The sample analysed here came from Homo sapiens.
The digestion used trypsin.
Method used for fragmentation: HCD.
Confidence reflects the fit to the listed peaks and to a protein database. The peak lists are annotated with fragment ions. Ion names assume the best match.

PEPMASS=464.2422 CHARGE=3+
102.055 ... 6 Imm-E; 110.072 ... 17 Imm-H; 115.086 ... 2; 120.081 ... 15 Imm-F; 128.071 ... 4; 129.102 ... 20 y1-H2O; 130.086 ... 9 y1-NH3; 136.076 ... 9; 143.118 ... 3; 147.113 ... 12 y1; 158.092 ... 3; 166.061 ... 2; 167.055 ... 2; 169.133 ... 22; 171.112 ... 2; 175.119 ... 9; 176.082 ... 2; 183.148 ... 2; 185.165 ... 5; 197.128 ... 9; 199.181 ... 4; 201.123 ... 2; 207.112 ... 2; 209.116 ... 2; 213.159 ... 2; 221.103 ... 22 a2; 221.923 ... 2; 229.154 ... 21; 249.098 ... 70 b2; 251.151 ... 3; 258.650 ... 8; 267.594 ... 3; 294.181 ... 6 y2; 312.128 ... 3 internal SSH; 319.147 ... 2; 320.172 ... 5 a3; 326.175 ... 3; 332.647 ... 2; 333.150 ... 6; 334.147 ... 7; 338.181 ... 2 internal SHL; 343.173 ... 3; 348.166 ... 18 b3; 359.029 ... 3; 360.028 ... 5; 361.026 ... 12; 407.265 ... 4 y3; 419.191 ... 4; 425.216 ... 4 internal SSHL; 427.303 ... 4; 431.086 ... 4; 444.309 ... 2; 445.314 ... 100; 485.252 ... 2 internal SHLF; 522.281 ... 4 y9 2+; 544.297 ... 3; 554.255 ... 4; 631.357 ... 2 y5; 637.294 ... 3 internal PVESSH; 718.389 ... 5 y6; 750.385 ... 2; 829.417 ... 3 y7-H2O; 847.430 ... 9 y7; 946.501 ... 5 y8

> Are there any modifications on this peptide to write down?
Yes. To report: cyclisation to pyroglutamate on the N-terminus.

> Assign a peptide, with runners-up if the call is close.
(pyro)-QHVPVESSHLFK (confidence 99%)

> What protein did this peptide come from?
Arylacetamide deacetylase (AADAC, P22760), residues 268 to 279.

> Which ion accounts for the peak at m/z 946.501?
It is y8 at m/z 946.501: the last 8 residues (VESSHLFK), charge 1+.

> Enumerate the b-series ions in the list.
b2 and b3.

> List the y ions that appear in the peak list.
y1, y2, y3, y5, y6, y7, y8 and y9.